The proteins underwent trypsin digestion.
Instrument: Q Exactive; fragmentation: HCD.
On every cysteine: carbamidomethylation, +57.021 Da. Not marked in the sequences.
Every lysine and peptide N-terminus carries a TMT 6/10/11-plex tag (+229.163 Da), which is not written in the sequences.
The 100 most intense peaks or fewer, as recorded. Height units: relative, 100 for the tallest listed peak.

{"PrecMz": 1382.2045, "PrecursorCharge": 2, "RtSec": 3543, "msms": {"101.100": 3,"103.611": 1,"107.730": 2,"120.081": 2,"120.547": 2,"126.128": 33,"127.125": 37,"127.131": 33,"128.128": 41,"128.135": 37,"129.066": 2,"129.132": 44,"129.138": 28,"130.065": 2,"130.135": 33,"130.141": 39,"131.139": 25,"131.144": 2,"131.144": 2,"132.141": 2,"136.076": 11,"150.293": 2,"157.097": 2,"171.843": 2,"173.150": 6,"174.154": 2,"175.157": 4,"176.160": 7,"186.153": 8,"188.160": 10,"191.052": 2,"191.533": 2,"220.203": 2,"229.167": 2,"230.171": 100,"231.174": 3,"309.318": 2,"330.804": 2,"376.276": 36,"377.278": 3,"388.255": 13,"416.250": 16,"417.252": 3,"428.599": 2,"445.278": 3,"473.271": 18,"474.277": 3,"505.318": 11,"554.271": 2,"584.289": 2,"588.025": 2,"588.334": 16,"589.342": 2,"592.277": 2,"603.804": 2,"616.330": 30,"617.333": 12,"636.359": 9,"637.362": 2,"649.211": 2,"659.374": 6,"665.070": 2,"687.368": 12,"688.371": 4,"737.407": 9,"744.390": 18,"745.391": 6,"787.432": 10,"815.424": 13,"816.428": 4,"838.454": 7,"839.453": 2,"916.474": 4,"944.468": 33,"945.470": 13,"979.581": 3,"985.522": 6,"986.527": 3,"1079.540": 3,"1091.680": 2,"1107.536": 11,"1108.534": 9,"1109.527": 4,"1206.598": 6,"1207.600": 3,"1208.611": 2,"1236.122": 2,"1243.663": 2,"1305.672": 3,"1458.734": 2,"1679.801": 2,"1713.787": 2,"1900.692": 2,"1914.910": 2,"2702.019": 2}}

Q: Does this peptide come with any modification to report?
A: Yes. Modification list: methylation on E3.

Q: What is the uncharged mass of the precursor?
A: Take the m/z, subtract 1.00728, multiply what remains by 2, and you get 2762.394 Da.

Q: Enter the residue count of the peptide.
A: Residues: 21.

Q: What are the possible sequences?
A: WGE[Methyl]AGAEYVVESTGVFTTMEK
ID confidence: 90%

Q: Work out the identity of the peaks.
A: 120.081 [imm. F] | 126.128 [reporter ion] | 127.125 [reporter ion] | 127.131 [reporter ion] | 128.128 [reporter ion] | 128.135 [reporter ion] | 129.066 [internal AG] | 129.132 [reporter ion] | 129.138 [reporter ion] | 130.135 [reporter ion] | 130.141 [reporter ion] | 131.139 [reporter ion] | 131.144 [reporter ion] | 131.144 [reporter ion] | 132.141 [reporter ion+i] | 136.076 [imm. Y] | 157.097 [internal GV] | 230.171 [tag ion] | 231.174 [tag ion+i] | 376.276 [y1] | 377.278 [y1+i] | 388.255 [a1] | 416.250 [b1] | 417.252 [b1+i] | 445.278 [a2] | 473.271 [b2] | 474.277 [b2+i] | 505.318 [y2] | 588.334 [a3] | 589.342 [a3+i] | 616.330 [b3] | 617.333 [b3+i] | 636.359 [y3] | 637.362 [y3+i] | 659.374 [a4] | 687.368 [b4] | 688.371 [b4+i] | 737.407 [y4] | 744.390 [b5] | 745.391 [b5+i] | 787.432 [a6] | 815.424 [b6] | 816.428 [b6+i] | 838.454 [y5] | 839.453 [y5+i] | 916.474 [a7] | 944.468 [b7] | 945.470 [b7+i] | 985.522 [y6] | 986.527 [y6+i] | 1079.540 [a8] | 1107.536 [b8] | 1108.534 [b8+i] | 1109.527 [b8+2i] | 1206.598 [b9] | 1207.600 [b9+i] | 1208.611 [b9+2i] | 1305.672 [b10] | 1458.734 [y11] | 1679.801 [b14]

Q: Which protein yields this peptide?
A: Glyceraldehyde-3-phosphate dehydrogenase (Gapdh, P16858), residues 85 to 105 (other genes whose proteins hold it: 2).

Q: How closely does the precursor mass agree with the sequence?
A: Error +2.4 ppm vs. calculated m/z 1382.2012.